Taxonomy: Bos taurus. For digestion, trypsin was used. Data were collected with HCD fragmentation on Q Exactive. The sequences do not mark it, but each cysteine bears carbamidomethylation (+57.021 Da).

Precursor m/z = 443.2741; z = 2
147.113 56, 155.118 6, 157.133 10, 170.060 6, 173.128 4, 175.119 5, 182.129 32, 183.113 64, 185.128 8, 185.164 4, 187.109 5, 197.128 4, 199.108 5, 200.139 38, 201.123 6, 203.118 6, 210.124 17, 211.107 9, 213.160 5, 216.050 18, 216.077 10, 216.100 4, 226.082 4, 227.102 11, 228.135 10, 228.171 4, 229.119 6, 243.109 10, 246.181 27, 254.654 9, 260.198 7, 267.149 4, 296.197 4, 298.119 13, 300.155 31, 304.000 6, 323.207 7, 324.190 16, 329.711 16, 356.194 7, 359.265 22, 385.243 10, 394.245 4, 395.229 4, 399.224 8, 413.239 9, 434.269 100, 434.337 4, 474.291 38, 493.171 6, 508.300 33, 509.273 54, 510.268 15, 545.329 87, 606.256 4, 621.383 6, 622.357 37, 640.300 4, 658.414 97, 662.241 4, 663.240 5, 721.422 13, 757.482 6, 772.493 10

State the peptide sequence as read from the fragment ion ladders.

The 2+ precursor at m/z 443.2741 corresponds to a neutral mass of 884.534 Da.

y series, C-terminal residue first, counted from water plus a proton (19.018):
y1 147.113: +128.095 = K
y2 246.181: +99.068 = V
y3 359.265: +113.084 = L/I
y4 474.291: +115.026 = D
y5 545.329: +71.038 = A
y6 658.414: +113.085 = L/I
y7 757.482: +99.068 = V
Mass difference, last y ion to MH+: 128.06 = Q

The matched sequence, QVLADIVK, has a theoretical mass of 884.533 Da. These steps cannot tell L from I.

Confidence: 99%
Interpreted peaks: precursor-H2O++ at 434.269, y6 at 658.414, y5 at 545.329, y1 at 147.113, b5-H2O at 509.273, y4 at 474.291, a2 at 200.139, b6-H2O at 622.357, int(LAD) at 300.155, y2 at 246.181, y3 at 359.265, b2-H2O at 210.124, b3-NH3 at 324.190, y6++ at 329.711, b7-H2O at 721.422, b2 at 228.135, int(LA-CO) at 157.133, int(LADI) at 413.239, b2-NH3 at 211.107, int(VLAD) at 399.224, int(LA) at 185.128, b3-H2O at 323.207, int(DI-CO) at 201.123, int(DI) at 229.119, y7 at 757.482, int(VL) at 213.160, b4-H2O at 394.245, b4-NH3 at 395.229, y2-H2O at 228.171, int(VL-CO) at 185.164